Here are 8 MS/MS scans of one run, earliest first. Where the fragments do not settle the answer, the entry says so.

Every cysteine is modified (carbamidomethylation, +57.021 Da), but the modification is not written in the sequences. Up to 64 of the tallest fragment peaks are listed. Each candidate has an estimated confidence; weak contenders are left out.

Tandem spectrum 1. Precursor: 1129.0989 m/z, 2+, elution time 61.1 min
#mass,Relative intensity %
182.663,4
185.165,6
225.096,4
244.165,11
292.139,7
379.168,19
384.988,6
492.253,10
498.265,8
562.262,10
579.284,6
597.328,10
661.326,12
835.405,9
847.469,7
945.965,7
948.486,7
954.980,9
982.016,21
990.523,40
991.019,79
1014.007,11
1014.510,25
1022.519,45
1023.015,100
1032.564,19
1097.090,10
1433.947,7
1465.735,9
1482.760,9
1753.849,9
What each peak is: 244.165 = y2, 562.262 = y5, 661.326 = y6, 1465.735 = y13, 1022.519 = y19++, 1482.760 = b14, 498.265 = y5-CH4SO, 597.328 = y6-CH4SO, 847.469 = y8-CH4SO, 1014.007 = y19-NH3++, 185.165 = a2, 292.139 = int PGH, 379.168 = int PGHS, 492.253 = int PGHSL, 579.284 = int PGHSLS, 1014.510 = y19-NH3++ isotope, 1023.015 = y19++ isotope
Proposed peptide: VIPGHSLSQQLGQHIVGM[+15.9949]NPK at M+1 [90%]
Matched intensity: 57%

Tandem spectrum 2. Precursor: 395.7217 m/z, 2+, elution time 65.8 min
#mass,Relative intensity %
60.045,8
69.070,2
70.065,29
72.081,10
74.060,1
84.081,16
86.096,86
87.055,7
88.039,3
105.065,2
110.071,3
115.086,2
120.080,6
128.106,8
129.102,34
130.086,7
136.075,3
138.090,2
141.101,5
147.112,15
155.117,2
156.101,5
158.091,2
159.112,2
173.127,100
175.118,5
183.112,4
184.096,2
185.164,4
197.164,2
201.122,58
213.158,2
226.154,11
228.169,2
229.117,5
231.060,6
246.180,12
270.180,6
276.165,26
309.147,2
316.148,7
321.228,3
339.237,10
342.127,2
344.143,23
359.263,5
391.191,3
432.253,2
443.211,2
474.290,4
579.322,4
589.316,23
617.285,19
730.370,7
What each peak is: 147.112 = y1, 246.180 = y2, 359.263 = y3, 474.290 = y4, 589.316 = y5, 201.122 = b2, 316.148 = b3, 129.102 = y1-H2O, 130.086 = y1-NH3, 228.169 = y2-H2O, 183.112 = b2-H2O, 60.045 = a1, 173.127 = a2, 185.164 = int LV-CO, 213.158 = int LV, 229.117 = int ID, 231.060 = int DD, 344.143 = int IDD, 443.211 = int DDLV, 72.081 = imm V, 84.081 = imm K-NH3, 86.096 = imm L/I, 88.039 = imm D
Proposed peptide: SIDDLVK at M+1 [95%]
Matched intensity: 70%

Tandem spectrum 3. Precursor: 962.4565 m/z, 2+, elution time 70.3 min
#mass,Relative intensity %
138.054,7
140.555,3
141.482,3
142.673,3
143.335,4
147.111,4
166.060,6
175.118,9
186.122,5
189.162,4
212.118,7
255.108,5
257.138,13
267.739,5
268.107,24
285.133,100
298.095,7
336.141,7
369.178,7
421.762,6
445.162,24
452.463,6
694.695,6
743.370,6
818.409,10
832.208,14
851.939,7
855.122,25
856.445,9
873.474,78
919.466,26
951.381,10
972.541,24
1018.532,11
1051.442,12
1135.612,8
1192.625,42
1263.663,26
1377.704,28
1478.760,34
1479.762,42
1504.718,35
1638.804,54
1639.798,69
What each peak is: 175.118 = y1, 873.474 = y8, 972.541 = y9, 1135.612 = y10, 1192.625 = y11, 1263.663 = y12, 1377.704 = y13, 1478.760 = y14, 285.133 = b2, 445.162 = b3, 951.381 = b8, 856.445 = y8-NH3, 257.138 = a2, 298.095 = int HC, 1479.762 = y14 isotope
Proposed peptide: FHCTNAGYVPSNILSSR at M+1 [90%]
Matched intensity: 54%

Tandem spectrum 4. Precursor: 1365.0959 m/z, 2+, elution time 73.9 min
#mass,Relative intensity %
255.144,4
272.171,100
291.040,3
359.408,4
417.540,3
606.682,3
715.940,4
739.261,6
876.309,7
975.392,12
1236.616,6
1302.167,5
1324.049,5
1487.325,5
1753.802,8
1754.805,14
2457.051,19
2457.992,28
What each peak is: 272.171 = y2, 1236.616 = y11, 1753.802 = y15, 739.261 = b6, 876.309 = b7, 975.392 = b8, 2457.051 = b21, 255.144 = y2-NH3, 1754.805 = y15 isotope
Proposed peptide: HNDDEQHVWESDSEAFTVSKDPR at M+1 [60%]

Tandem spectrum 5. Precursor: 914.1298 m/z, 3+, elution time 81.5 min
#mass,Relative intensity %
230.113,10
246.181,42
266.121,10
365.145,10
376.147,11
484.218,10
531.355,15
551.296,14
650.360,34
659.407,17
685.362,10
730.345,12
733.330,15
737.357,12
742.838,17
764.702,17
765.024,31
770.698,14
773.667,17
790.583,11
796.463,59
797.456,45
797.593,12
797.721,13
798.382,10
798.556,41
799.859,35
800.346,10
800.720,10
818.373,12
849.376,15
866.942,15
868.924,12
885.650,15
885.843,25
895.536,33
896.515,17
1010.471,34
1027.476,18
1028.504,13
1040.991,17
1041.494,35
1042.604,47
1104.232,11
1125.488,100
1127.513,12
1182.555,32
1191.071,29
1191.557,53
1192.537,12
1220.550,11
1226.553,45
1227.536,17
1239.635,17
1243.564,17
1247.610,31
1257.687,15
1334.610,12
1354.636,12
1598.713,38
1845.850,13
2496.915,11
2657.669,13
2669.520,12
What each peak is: 246.181 = y2, 531.355 = y5, 659.407 = y6, 796.463 = y7, 895.536 = y8, 1042.604 = y9, 365.145 = b4, 1010.471 = b9, 1125.488 = b10, 1226.553 = b11, 1354.636 = b12, 1598.713 = b14, 799.859 = b14++, 1040.991 = b18++, 1191.071 = b21++, 1247.610 = b22++, 733.330 = b13-H2O++, 1182.555 = b21-NH3++, 230.113 = int QT, 1041.494 = b18++ isotope
Proposed peptide: SGYGFINRDDTKEDVFVHQTAIVK at M+1 [99%]
Matched intensity: 47%

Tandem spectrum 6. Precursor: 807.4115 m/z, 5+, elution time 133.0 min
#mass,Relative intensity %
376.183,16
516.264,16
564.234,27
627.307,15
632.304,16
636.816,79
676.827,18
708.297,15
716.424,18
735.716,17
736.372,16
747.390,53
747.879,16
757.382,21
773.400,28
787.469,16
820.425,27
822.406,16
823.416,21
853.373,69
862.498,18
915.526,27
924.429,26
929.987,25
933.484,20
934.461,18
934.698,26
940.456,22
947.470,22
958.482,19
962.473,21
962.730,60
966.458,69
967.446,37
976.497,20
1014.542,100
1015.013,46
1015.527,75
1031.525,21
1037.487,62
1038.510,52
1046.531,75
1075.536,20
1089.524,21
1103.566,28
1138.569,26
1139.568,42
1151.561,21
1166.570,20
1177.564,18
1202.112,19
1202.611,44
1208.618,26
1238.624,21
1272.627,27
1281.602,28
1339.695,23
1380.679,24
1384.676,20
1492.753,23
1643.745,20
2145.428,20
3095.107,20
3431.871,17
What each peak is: 376.183 = y3, 708.297 = y6, 934.461 = y8, 1031.525 = y9, 516.264 = y9++, 1272.627 = y12, 636.816 = y12++, 1046.531 = y19++, 735.716 = y20+++, 1384.676 = y25++, 1037.487 = b9, 757.382 = y7-CH4SO
Proposed peptide: LALTEEEHNILSDVFDLPDRPPEKPSGPLLM[+15.9949]NANDK at M+2 [80%] / LALTEEEHN[+0.9840]ILSDVFDLPDRPPEKPSGPLLM[+15.9949]NANDK at M+1 [10%]
The 1 Da shift has two readings: isotope or deamidation.

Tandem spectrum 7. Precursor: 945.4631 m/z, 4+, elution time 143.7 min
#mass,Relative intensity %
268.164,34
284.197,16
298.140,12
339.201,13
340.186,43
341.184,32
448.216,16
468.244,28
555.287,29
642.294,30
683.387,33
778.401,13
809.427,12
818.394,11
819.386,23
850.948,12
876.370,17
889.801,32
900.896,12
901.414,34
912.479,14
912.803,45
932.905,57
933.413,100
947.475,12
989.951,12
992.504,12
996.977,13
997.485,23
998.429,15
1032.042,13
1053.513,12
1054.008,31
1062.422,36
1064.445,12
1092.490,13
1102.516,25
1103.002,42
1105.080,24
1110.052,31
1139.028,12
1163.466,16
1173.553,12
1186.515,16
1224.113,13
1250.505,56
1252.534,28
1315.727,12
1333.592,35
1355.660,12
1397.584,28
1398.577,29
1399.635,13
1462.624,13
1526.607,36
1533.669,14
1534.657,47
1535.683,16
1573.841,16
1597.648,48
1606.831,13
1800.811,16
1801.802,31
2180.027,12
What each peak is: 448.216 = y4, 642.294 = y6, 876.370 = y8, 1062.422 = y10, 1163.466 = y11, 1250.505 = y12, 1397.584 = y13, 1526.607 = y14, 1597.648 = y15, 932.905 = y18++, 1102.516 = y21++, 284.197 = b3, 1573.841 = b14, 998.429 = y10-CH4SO, 1462.624 = y14-CH4SO, 1800.811 = y18-CH4SO, 1032.042 = b19-H2O++, 268.164 = int PAV, 298.140 = int APE, 339.201 = int PAVA, 340.186 = int PEL, 468.244 = int PAVAE, 933.413 = y18++ isotope, 1398.577 = y13 isotope, 1801.802 = y18-CH4SO isotope
Proposed peptide: LGLFSQ[+0.9840]MIKPSIWAPELPAVAEFSTGESM[+15.9949]GHSADR at M+2 [50%] / LGLFSQMIKPSIWAPELPAVAEFSTGESM[+15.9949]GHSADR at M+3 [40%]
The 1 Da shift has two readings: isotope or deamidation.

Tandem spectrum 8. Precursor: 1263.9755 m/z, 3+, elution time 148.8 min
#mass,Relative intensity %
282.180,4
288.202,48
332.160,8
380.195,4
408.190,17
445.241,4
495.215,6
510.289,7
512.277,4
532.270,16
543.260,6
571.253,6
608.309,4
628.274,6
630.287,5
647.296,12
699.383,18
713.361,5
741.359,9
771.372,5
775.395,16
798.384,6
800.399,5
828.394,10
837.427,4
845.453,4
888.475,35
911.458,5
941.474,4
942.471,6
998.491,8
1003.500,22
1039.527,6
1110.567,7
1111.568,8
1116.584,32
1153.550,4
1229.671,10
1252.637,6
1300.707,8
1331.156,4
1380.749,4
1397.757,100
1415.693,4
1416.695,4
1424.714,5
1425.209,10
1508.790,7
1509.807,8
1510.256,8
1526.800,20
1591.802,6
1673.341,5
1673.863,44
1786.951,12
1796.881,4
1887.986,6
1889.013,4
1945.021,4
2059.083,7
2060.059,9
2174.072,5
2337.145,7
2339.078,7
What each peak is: 288.202 = y2, 532.270 = y4, 647.296 = y5, 775.395 = y6, 888.475 = y7, 1003.500 = y8, 1116.584 = y9, 1229.671 = y10, 1300.707 = y11, 1397.757 = y12, 699.383 = y12++, 1526.800 = y13, 1673.863 = y14, 837.427 = y14++, 1786.951 = y15, 1887.986 = y16, 1945.021 = y17, 2059.083 = y18, 2174.072 = y19, 2337.145 = y20, 1425.209 = y25++, 1510.256 = y27++, 1591.802 = y28++, 1673.341 = y29++, 445.241 = b4, 608.309 = b5, 771.372 = b6, 828.394 = b7, 941.474 = b8, 998.491 = b9, 1111.568 = b10, 1380.749 = y12-NH3, 1508.790 = y13-H2O, 1331.156 = y23-H2O++, 1416.695 = y25-NH3++, 800.399 = a7, 282.180 = int PAI, 332.160 = int SPF, 408.190 = int PFY, 510.289 = int PAILD, 571.253 = int PFYY, 628.274 = int PFYYG, 741.359 = int PFYYGL
Proposed peptide: ISPFYYGLGIQN[+0.9840]VYDNGTIFEPAILDIKDEDLR [55%] / ISPFYYGLGIQNVYDN[+0.9840]GTIFEPAILDIKDEDLR [20%] / ISPFYYGLGIQ[+0.9840]NVYDNGTIFEPAILDIKDEDLR [15%] / ISPFYYGLGIQNVYDNGTIFEPAILDIKDEDLR at M+1 [5%]

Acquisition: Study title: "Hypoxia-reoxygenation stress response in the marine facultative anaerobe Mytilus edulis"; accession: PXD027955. Species: Mytilus edulis. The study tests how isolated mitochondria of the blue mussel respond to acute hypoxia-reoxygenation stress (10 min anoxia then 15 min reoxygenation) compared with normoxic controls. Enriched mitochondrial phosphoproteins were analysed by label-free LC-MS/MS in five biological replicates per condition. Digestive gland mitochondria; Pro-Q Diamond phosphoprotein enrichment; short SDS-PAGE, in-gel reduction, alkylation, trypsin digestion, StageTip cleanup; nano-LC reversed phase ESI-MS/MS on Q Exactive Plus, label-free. Sample conditions: material: digestive gland mitochondria; extract: phosphoprotein enrichment; treatment: normoxic control. Proteins were digested with trypsin.